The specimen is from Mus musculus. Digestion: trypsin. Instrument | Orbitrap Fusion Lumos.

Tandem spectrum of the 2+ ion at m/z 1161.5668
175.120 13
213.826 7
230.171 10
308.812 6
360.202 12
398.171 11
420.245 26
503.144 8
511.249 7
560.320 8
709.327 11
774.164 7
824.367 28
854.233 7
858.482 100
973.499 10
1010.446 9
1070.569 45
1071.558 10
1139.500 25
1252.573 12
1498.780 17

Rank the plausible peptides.
[TMTpro]-DSSDDWEIPDGQITVGQR, 99%

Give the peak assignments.
175.12 -> y1, 360.20 -> y3, 560.32 -> y5, 858.48 -> y8, 1070.57 -> y10, 1498.78 -> y13, 420.25 -> b1, 824.37 -> b5, 1010.45 -> b6, 1139.50 -> b7, 1252.57 -> b8, 398.17 -> internal PDGQ

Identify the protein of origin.
Serine/threonine-protein kinase B-raf (Braf, P28028), residues 430 to 447.

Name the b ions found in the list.
b1, b5, b6, b7 and b8.

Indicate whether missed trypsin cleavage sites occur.
Missed cleavages: none.